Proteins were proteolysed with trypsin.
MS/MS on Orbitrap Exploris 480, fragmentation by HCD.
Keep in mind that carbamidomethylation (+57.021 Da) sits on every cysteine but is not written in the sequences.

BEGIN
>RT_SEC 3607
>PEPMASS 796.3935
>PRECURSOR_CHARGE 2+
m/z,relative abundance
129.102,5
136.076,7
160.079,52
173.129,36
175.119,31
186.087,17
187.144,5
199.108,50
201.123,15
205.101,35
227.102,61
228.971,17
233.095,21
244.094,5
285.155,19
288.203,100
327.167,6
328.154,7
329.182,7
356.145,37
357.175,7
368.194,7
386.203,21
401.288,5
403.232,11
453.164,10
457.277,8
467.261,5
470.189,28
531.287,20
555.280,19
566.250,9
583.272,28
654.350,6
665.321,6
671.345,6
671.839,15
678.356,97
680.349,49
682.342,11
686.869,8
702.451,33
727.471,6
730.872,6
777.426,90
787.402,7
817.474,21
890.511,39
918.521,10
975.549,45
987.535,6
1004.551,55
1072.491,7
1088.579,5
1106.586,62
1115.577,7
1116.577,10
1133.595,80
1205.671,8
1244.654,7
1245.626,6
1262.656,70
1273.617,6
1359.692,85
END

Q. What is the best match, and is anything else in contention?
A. MTPEENLVFQDLR
ID confidence: 99%
Other candidates: none in contention

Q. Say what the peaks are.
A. 288.203: y2, 678.356: y5, 777.426: y6, 1359.692: y11, 1133.595: y9, 227.102: int PE, 1004.551: y8, 199.108: int TP, 680.349: y11++, 890.511: y7, 356.145: int PEE, 205.101: a2, 175.119: y1, 470.189: int PEEN, 583.272: int PEENL, 386.203: y3-NH3, 233.095: b2, 531.287: y4, 671.839: y11-NH3++, 403.232: y3, 682.342: int PEENLV, 1116.577: y9-NH3, 357.175: int ENL, 1115.577: y9-H2O, 730.872: y12++, 671.345: y11-H2O++, 987.535: y8-NH3, 244.094: int EN

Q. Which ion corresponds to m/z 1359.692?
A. The identity of the m/z 1359.692 peak is y11: the last 11 residues (PEENLVFQDLR), charge 1+.

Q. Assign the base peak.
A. The peak at m/z 288.203 comes from y2, that is, the last 2 residues (LR), charge 1+.